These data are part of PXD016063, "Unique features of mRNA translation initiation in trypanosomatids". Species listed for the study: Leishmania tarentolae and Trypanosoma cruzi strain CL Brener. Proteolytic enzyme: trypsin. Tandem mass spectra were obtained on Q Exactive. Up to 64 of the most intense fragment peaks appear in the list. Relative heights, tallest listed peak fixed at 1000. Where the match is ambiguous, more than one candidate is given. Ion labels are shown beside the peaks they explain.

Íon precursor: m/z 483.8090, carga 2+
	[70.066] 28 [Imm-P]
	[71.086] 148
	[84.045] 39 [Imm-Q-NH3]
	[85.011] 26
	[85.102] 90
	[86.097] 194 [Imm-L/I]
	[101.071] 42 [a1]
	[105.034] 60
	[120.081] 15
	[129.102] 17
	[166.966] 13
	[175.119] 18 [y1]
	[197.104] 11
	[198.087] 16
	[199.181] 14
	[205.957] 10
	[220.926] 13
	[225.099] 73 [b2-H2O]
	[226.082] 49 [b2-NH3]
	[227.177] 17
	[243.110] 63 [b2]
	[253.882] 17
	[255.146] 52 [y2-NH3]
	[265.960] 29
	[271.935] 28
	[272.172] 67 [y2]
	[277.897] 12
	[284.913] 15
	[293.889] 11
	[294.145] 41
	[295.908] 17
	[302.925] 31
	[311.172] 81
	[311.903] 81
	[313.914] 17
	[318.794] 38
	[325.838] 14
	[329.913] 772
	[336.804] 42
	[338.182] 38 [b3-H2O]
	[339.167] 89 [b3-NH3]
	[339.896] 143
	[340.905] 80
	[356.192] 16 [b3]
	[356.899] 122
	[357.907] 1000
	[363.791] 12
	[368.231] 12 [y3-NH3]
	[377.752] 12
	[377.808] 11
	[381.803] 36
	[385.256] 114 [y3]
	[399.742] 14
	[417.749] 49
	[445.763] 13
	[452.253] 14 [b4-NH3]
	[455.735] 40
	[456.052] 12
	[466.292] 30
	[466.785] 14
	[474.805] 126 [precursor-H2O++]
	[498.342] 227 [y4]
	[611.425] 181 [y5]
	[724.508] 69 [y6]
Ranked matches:
#1 QNILLLPR (confidence 0.99)
Precursor error: +1.3 ppm; Matched intensity: 31%; Backbone bonds with an ion: 6 of 7